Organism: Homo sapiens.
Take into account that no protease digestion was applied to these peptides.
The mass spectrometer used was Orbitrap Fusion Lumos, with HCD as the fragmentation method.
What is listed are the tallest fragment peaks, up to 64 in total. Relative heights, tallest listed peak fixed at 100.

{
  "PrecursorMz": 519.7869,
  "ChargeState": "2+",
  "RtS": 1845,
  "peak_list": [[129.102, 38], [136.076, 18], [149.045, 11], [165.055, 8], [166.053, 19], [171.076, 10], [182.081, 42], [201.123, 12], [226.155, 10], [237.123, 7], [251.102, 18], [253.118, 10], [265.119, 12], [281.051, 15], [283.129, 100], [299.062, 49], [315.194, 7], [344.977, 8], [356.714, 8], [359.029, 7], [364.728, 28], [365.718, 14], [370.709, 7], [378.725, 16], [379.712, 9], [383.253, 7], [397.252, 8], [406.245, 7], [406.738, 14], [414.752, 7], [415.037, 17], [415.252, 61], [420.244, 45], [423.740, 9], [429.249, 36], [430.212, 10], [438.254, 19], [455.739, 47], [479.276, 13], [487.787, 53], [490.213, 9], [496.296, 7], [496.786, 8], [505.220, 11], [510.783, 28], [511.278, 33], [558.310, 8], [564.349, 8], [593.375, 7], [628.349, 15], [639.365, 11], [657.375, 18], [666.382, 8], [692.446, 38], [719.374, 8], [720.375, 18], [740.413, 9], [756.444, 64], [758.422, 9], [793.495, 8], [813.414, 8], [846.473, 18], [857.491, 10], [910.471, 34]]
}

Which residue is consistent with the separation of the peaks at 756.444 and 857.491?
Observed difference: 101.047. Matching residue: threonine (T). Residue mass: 101.048.

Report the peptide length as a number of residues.
9 amino acid residues.

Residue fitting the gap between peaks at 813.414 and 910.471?
The separation is 97.057, consistent with proline (P) at residue mass 97.053.

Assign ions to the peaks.
182.08: y1
283.13: y2
666.38: y6
813.41: y7
910.47: y8
455.74: y8 2+
226.16: b2
430.21: b4
558.31: b5
657.38: b6
756.44: b7
378.73: b7 2+
857.49: b8
429.25: b8 2+
265.12: y2-H2O
846.47: y8-CH4SO
423.74: y8-CH4SO 2+
593.38: b6-CH4SO
639.37: b6-H2O
692.45: b7-CH4SO
793.50: b8-CH4SO
420.24: b8-H2O 2+
487.79: precursor-CH4SO 2+
510.78: precursor-H2O 2+
511.28: precursor-NH3 2+
201.12: internal-VT
628.35: internal-PM(+15.99)GKVV
136.08: imm Y

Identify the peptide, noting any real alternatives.
  KPM(+15.99)GKVVTY, 0.99

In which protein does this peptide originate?
Synaptic vesicle membrane protein VAT-1 homolog (VAT1, Q99536), residues 277 to 285.